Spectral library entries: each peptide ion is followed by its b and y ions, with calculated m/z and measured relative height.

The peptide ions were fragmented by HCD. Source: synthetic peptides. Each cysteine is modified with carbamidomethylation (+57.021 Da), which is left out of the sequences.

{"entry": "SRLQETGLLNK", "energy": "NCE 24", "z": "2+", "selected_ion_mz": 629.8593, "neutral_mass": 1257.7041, "data": [[147.11,22,"y1"],[261.16,53,"y2"],[374.24,20,"y3"],[386.70,2,"b7^2"],[443.24,7,"b8^2"],[485.28,8,"b4"],[499.79,7,"b9^2"],[544.35,5,"y5"],[556.81,4,"b10^2"],[614.33,20,"b5"],[645.39,17,"y6"],[715.37,9,"b6"],[772.39,14,"b7"],[774.44,3,"y7"],[885.48,61,"b8"],[902.49,3,"y8"],[998.56,100,"b9"],[1015.58,8,"y9"],[1112.61,37,"b10"]]}

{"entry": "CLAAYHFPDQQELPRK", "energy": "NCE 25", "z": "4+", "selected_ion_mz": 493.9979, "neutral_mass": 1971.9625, "data": [[147.11,2,"y1"],[200.64,1,"y3^2"],[257.18,3,"y4^2"],[274.12,13,"b2"],[345.16,6,"b3"],[358.66,15,"b6^2"],[370.87,2,"y9^3"],[385.73,2,"y6^2"],[400.27,20,"y3"],[416.20,3,"b4"],[419.89,3,"y10^3"],[432.20,10,"b7^2"],[449.76,5,"y7^2"],[465.58,6,"y11^3"],[507.27,1,"y8^2"],[513.35,10,"y4"],[519.93,8,"y12^3"],[538.24,5,"b9^2"],[543.61,16,"y13^3"],[555.80,53,"y9^2"],[567.29,100,"y14^3"],[579.26,2,"b5"],[602.27,4,"b10^2"],[604.98,15,"y15^3"],[629.33,20,"y10^2"],[642.39,12,"y5"],[666.30,5,"b11^2"],[697.86,5,"y11^2"],[716.32,7,"b6"],[730.82,4,"b12^2"],[770.45,4,"y6"],[779.39,2,"y12^2"],[850.43,1,"y14^2"]]}

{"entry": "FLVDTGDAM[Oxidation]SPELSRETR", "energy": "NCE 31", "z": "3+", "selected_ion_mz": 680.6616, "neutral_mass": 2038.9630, "data": [[175.12,30,"y1"],[261.16,80,"b2"],[276.17,18,"y2"],[576.30,10,"b5"],[646.82,30,"y11^2"],[704.33,19,"y12^2"],[732.84,34,"y13^2"],[783.36,63,"y14^2"],[840.88,89,"y15^2"],[890.41,100,"y16^2"],[946.95,11,"y17^2"]]}

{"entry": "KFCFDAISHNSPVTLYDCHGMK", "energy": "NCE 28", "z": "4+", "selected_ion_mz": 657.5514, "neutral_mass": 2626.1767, "data": [[147.11,41,"y1"],[278.15,9,"y2"],[316.64,9,"y5^2"],[335.17,13,"y3"],[374.15,14,"y6^2"],[455.68,37,"y7^2"],[512.22,26,"y8^2"],[535.59,24,"b14^3"],[553.76,10,"b9^2"],[562.75,26,"y9^2"],[573.28,12,"b15^3"],[582.60,10,"y15^3"],[610.78,16,"b10^2"],[632.26,21,"y5"],[643.97,10,"y17^3"],[654.30,100,"b11^2"],[660.81,17,"y11^2"],[682.31,19,"y18^3"],[698.30,13,"b5"],[702.82,12,"b12^2"],[747.29,65,"y6"],[752.36,60,"b13^2"],[761.34,12,"y13^2"],[784.68,19,"y20^3"],[802.88,49,"b14^2"],[833.70,16,"y21^3"],[859.42,31,"b15^2"],[873.39,26,"y15^2"],[910.35,91,"y7"],[1023.44,21,"y8"],[1124.49,22,"y9"]]}

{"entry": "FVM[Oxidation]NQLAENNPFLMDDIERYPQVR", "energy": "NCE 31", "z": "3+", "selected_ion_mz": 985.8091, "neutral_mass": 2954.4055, "data": [[175.12,16,"y1"],[247.14,14,"b2"],[394.18,16,"b3"],[508.22,13,"b4"],[588.31,12,"y9^2"],[767.89,8,"y12^2"],[889.95,34,"y14^2"],[1003.99,32,"y16^2"],[1068.51,48,"y17^2"],[1104.03,100,"y18^2"],[1160.57,57,"y19^2"],[1224.60,16,"y20^2"],[1281.62,26,"y21^2"]]}

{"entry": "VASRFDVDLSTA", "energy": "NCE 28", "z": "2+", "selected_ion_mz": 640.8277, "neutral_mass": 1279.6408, "data": [[171.11,9,"b2"],[191.10,90,"y2"],[258.14,2,"b3"],[278.13,25,"y3"],[338.67,1,"b6^2"],[388.21,1,"b7^2"],[391.22,2,"y4"],[414.25,4,"b4"],[445.72,31,"b8^2"],[502.26,20,"b9^2"],[506.25,2,"y5"],[545.78,17,"b10^2"],[555.77,2,"y10^2"],[561.31,2,"b5"],[591.29,3,"y11^2"],[596.30,16,"b11^2"],[676.34,15,"b6"],[720.34,5,"y7"],[775.41,23,"b7"],[890.44,92,"b8"],[1003.52,100,"b9"],[1023.51,3,"y9"],[1090.55,68,"b10"],[1110.54,4,"y10"],[1181.58,1,"y11"]]}

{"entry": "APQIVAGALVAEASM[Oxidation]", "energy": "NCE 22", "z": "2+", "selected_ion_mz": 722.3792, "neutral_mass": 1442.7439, "data": [[166.05,80,"y1"],[169.10,3,"b2"],[253.09,100,"y2"],[297.16,3,"b3"],[324.12,49,"y3"],[410.24,16,"b4"],[453.16,23,"y4"],[509.31,34,"b5"],[524.20,41,"y5"],[580.35,17,"b6"],[623.27,15,"y6"],[637.37,5,"b7"],[708.40,21,"b8"],[736.35,10,"y7"],[821.49,25,"b9"],[864.41,12,"y9"],[920.56,44,"b10"],[935.45,15,"y10"],[991.59,20,"b11"],[1034.52,7,"y11"],[1120.64,22,"b12"],[1191.67,21,"b13"]]}

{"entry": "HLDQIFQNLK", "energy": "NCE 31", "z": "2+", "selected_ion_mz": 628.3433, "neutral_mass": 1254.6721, "data": [[147.11,47,"y1"],[251.15,80,"b2"],[260.20,18,"y2"],[366.18,18,"b3"],[374.24,20,"y3"],[377.70,6,"b6^2"],[494.24,27,"b4"],[498.75,7,"b8^2"],[502.30,11,"y4"],[607.32,33,"b5"],[649.37,34,"y5"],[754.39,26,"b6"],[762.45,17,"y6"],[882.45,16,"b7"],[890.51,30,"y7"],[996.49,30,"b8"],[1005.54,100,"y8"],[1109.57,20,"b9"],[1118.62,42,"y9"]]}

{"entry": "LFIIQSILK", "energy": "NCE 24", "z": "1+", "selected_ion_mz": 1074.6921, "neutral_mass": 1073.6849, "data": [[261.16,22,"b2"],[374.24,36,"b3"],[460.31,53,"y4"],[487.33,43,"b4"],[588.37,77,"y5"],[615.39,39,"b5"],[701.46,34,"y6"],[702.42,76,"b6"],[814.54,24,"y7"],[815.50,100,"b7"],[928.59,80,"b8"]]}

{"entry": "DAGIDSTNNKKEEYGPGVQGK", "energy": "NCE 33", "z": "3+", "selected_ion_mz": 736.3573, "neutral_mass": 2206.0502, "data": [[147.11,6,"y1"],[187.07,51,"b2"],[204.13,22,"y2"],[244.09,100,"b3"],[293.17,4,"y6^2"],[321.68,1,"y7^2"],[332.19,23,"y3"],[357.18,13,"b4"],[431.26,5,"y4"],[472.20,6,"b5"],[488.28,4,"y5"],[559.24,1,"b6"],[585.34,26,"y6"],[596.30,4,"y11^2"],[637.30,3,"b12^2"],[642.36,34,"y7"],[660.35,3,"y12^2"],[701.83,3,"b13^2"],[717.37,3,"y13^2"],[774.39,10,"y14^2"],[783.36,1,"b14^2"],[805.42,18,"y8"],[824.92,12,"y15^2"],[868.43,33,"y16^2"],[925.95,79,"y17^2"],[934.46,12,"y9"],[982.49,8,"y18^2"],[1011.00,26,"y19^2"],[1063.51,13,"y10"],[1191.60,9,"y11"],[1319.70,2,"y12"]]}

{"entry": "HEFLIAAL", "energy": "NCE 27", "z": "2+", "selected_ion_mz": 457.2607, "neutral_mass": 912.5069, "data": [[132.10,81,"y1"],[203.14,58,"y2"],[264.13,1,"b4^2"],[267.11,22,"b2"],[274.18,5,"y3"],[320.68,9,"b5^2"],[356.19,12,"b6^2"],[387.26,1,"y4"],[391.71,1,"b7^2"],[414.18,23,"b3"],[527.26,73,"b4"],[640.35,82,"b5"],[711.38,100,"b6"],[782.42,31,"b7"]]}

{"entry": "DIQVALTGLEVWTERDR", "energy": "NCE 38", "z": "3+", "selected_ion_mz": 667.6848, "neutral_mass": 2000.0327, "data": [[175.12,100,"y1"],[229.12,25,"b2"],[357.18,31,"b3"],[446.25,4,"y3"],[481.25,19,"y7^2"],[630.82,20,"y10^2"],[676.34,5,"y5"],[681.34,41,"y11^2"],[737.89,19,"y12^2"],[773.40,53,"y13^2"],[822.94,27,"y14^2"],[886.97,10,"y15^2"],[911.52,7,"b9"]]}

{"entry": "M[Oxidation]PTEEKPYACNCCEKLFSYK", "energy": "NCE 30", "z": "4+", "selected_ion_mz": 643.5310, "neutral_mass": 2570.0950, "data": [[147.11,36,"y1"],[199.11,6,"y3^2"],[245.10,36,"b2"],[310.18,16,"y2"],[393.23,8,"y6^2"],[397.21,23,"y3"],[475.19,6,"b4"],[503.55,10,"y11^3"],[544.28,20,"y4"],[604.23,10,"b5"],[612.26,16,"b10^2"],[613.93,59,"y14^3"],[617.78,9,"y9^2"],[656.63,13,"y15^3"],[657.36,19,"y5"],[674.80,19,"y10^2"],[699.65,15,"y16^3"],[742.66,15,"y17^3"],[749.29,9,"b12^2"],[754.82,38,"y11^2"],[776.34,62,"y18^3"],[785.46,15,"y6"],[790.34,61,"y12^2"],[808.69,66,"y19^3"],[871.87,28,"y13^2"],[920.40,100,"y14^2"],[984.44,11,"y15^2"],[1113.49,16,"y17^2"],[1164.01,6,"y18^2"],[1234.56,7,"y9"]]}

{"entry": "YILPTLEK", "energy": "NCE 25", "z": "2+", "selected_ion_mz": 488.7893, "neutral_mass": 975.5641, "data": [[147.11,1,"y1"],[276.16,1,"y2"],[277.15,52,"b2"],[294.17,2,"y5^2"],[350.72,6,"y6^2"],[389.24,1,"y3"],[390.24,7,"b3"],[407.26,1,"y7^2"],[490.29,2,"y4"],[587.34,52,"y5"],[588.34,8,"b5"],[700.42,100,"y6"],[701.42,20,"b6"],[813.51,9,"y7"],[830.47,1,"b7"]]}